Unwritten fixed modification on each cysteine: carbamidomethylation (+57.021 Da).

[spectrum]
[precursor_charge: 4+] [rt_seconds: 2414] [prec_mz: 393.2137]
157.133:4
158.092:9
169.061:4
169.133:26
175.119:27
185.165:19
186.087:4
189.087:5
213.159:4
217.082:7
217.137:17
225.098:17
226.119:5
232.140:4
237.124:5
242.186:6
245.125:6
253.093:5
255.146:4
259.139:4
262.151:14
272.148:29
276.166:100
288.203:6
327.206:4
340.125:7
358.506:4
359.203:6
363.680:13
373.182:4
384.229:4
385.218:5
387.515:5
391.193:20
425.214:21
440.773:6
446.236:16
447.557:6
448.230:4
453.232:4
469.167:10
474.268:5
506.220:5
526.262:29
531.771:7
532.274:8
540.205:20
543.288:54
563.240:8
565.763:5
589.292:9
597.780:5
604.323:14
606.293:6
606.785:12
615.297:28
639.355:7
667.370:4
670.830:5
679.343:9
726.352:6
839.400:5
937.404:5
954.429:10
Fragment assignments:
- y1-NH3, 158.092
- y1, 175.119
- a2, 185.165
- b2, 213.159
- y2-NH3, 259.139
- y2, 276.166
- y3-H2O, 373.182
- internal-VER, 385.218
- y3, 391.193
- y12(3+), 453.232
- y4, 506.220
- y5, 563.240
- y10(2+), 565.763
- y11-H2O(2+), 606.293
- y11-NH3(2+), 606.785
- y11(2+), 615.297
- y12-NH3(2+), 670.830
- y12(2+), 679.343
Putative peptide: VIKVERPGQGDDTR
Confidence in the match: high
Runners-up: none close
PTMs: none; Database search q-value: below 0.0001; Protein: CaiB/BaiF family protein (SPO2040, Q5LRT4); Residues: 33-46; Organism: Ruegeria pomeroyi; Precursor neutral mass: 1568.826 Da; Order not shown by the fragments: V1-I2, E5-Q9
Likely co-fragmented peptide: SHDEALTYSR, 3+, precursor 393.52. Ions: b2 225.098, y2 262.151, b3 340.125, y3 425.214, b4 469.167, y4 526.262, b5 540.205

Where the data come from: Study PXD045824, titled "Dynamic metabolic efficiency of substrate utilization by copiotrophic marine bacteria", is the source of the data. Species listed for the study: Alteromonas macleodii and Ruegeria pomeroyi DSS-3. Cleaved with trypsin. What were the spectra measured on? Orbitrap Fusion.